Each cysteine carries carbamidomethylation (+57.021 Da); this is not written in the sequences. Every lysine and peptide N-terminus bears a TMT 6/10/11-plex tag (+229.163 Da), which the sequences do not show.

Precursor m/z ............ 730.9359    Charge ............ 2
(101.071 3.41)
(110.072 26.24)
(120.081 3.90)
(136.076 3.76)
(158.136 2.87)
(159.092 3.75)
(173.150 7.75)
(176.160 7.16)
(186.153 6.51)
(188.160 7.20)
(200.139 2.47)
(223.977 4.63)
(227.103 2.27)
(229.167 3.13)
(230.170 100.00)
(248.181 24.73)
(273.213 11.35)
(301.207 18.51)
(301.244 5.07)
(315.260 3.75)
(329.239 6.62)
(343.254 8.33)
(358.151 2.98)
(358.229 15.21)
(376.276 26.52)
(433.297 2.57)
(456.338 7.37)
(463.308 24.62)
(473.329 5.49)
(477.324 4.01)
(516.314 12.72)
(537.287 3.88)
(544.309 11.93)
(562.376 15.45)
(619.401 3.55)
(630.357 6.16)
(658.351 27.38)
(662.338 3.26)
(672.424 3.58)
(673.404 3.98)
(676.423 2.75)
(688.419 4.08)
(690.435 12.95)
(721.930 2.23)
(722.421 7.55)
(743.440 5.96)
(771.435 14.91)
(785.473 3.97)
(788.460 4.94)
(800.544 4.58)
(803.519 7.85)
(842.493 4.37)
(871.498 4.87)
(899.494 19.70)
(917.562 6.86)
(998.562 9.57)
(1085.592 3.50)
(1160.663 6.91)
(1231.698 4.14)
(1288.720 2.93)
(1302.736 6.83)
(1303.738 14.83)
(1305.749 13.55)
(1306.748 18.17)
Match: AGWNLQVSK
P(correct): 0.99
PTMs: only the fixed ones
Monoisotopic mass: 1459.8553 Da
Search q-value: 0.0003
Organism: Mus musculus
Precursor neutral mass: 1459.857 Da
Peak assignments:
(101.071 3.41) <Imm-Q>
(110.072 26.24) <?>
(120.081 3.90) <?>
(136.076 3.76) <?>
(158.136 2.87) <?>
(159.092 3.75) <Imm-W>
(173.150 7.75) <?>
(176.160 7.16) <?>
(186.153 6.51) <?>
(188.160 7.20) <?>
(200.139 2.47) <?>
(223.977 4.63) <?>
(227.103 2.27) <?>
(229.167 3.13) <?>
(230.170 100.00) <whole tag>
(248.181 24.73) <?>
(273.213 11.35) <a1>
(301.207 18.51) <b1>
(301.244 5.07) <?>
(315.260 3.75) <?>
(329.239 6.62) <?>
(343.254 8.33) <?>
(358.151 2.98) <int(GWN)>
(358.229 15.21) <b2>
(376.276 26.52) <y1>
(433.297 2.57) <?>
(456.338 7.37) <?>
(463.308 24.62) <y2>
(473.329 5.49) <?>
(477.324 4.01) <?>
(516.314 12.72) <a3>
(537.287 3.88) <?>
(544.309 11.93) <b3>
(562.376 15.45) <y3>
(619.401 3.55) <?>
(630.357 6.16) <a4>
(658.351 27.38) <b4>
(662.338 3.26) <?>
(672.424 3.58) <y4-H2O>
(673.404 3.98) <y4-NH3>
(676.423 2.75) <?>
(688.419 4.08) <?>
(690.435 12.95) <y4>
(721.930 2.23) <precursor-H2O++>
(722.421 7.55) <precursor-NH3++>
(743.440 5.96) <a5>
(771.435 14.91) <b5>
(785.473 3.97) <?>
(788.460 4.94) <?>
(800.544 4.58) <?>
(803.519 7.85) <y5>
(842.493 4.37) <?>
(871.498 4.87) <a6>
(899.494 19.70) <b6>
(917.562 6.86) <y6>
(998.562 9.57) <b7>
(1085.592 3.50) <b8>
(1160.663 6.91) <y8>
(1231.698 4.14) <?>
(1288.720 2.93) <?>
(1302.736 6.83) <?>
(1303.738 14.83) <?>
(1305.749 13.55) <?>
(1306.748 18.17) <?>

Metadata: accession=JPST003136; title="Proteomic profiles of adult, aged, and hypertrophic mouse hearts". Origin (species): Mus musculus. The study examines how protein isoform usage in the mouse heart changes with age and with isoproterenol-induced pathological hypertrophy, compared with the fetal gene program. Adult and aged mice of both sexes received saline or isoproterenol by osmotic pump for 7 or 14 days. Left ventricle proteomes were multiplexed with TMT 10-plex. Conditions of this sample: strain: C57BL/6J; material: heart left ventricle. The enzyme used for digestion was trypsin. How were the spectra acquired? On Q Exactive, using HCD.